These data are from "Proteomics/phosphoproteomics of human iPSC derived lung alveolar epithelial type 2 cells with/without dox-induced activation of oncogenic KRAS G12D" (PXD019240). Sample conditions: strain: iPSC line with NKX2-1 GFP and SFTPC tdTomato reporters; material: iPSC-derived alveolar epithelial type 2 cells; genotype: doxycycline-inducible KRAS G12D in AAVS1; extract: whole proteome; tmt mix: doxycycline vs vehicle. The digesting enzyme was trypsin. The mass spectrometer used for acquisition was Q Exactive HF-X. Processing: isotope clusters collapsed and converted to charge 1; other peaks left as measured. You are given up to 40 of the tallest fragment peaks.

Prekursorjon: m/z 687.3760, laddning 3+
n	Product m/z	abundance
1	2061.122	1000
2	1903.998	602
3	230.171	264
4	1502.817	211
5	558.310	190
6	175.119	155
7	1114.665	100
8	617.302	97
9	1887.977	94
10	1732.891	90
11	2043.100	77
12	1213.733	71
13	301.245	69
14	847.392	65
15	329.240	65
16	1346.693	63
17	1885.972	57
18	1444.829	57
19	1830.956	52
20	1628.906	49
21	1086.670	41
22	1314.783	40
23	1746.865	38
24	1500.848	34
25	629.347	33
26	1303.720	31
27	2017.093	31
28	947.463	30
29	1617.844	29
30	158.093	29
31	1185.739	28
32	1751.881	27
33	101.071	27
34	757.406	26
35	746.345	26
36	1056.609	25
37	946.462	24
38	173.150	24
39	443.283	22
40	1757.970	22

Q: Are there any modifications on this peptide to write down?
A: Yes, the peptide carries a TMT 6/10/11-plex tag on the N-terminus and a TMT 6/10/11-plex tag on K6.

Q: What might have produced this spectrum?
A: {"[+229.1629]-VNDAQK[+229.1629]VTEGQQER": "confident"}

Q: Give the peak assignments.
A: immonium Q at 101.071, y1-NH3 at 158.093, y1 at 175.119, whole tag at 230.171, a1 at 301.245, b1 at 329.240, b2 at 443.283, b3 at 558.310, y5 at 617.302, b4 at 629.347, y6 at 746.345, b5 at 757.406, y7 at 847.392, y8 at 946.462, a6 at 1086.670, b6 at 1114.665, a7 at 1185.739, b7 at 1213.733, y9 at 1303.720, b8 at 1314.783, b10 at 1500.848, y11 at 1502.817, y12 at 1617.844, b11 at 1628.906

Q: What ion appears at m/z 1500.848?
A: The ion b10 gives the peak at m/z 1500.848; it corresponds to the first 10 residues (VNDAQKVTEG), charge 1+.